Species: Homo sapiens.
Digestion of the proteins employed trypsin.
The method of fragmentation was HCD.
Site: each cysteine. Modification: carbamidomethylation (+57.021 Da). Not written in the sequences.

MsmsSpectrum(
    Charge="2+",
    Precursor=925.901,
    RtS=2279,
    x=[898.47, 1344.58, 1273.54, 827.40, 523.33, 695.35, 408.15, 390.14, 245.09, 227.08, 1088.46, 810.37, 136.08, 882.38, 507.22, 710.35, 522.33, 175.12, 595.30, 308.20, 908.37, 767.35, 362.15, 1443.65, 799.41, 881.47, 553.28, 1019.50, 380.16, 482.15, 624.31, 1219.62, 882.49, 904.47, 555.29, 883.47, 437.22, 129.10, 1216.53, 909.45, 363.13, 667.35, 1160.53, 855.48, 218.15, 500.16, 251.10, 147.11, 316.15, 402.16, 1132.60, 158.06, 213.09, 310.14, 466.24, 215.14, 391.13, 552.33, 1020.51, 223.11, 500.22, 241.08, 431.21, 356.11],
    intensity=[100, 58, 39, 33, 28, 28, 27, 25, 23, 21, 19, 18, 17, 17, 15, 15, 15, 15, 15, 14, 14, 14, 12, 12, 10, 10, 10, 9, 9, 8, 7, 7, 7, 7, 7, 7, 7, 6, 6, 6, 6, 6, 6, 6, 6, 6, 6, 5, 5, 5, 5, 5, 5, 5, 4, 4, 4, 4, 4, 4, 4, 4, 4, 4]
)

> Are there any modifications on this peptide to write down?
Yes. To be listed: carbamylation on the N-terminus.

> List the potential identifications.
(carb)-NSYVAGQYDDAASYQR
ID confidence: 99%
Not ruled out: none close

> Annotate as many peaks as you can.
* 175.12 = y1+
* 466.24 = y3+
* 553.28 = y4+
* 624.31 = y5+
* 695.35 = y6+
* 810.37 = y7+
* 1088.46 = y9+
* 1216.53 = y10+
* 1273.54 = y11+
* 1344.58 = y12+
* 1443.65 = y13+
* 158.06 = b1+
* 245.09 = b2+
* 408.15 = b3+
* 507.22 = b4+
* 908.37 = y8-NH3+
* 227.08 = b2-H2O+
* 390.14 = b3-H2O+
* 391.13 = b3-NH3+
* 380.16 = a3+
* 223.11 = internal-SY-CO
* 251.10 = internal-SY
* 136.08 = immonium Y

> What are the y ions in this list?
y1, y3, y4, y5, y6, y7, y9, y10, y11, y12 and y13.

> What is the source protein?
Glucose-6-phosphate 1-dehydrogenase (G6PD, P11413), residues 105 to 120.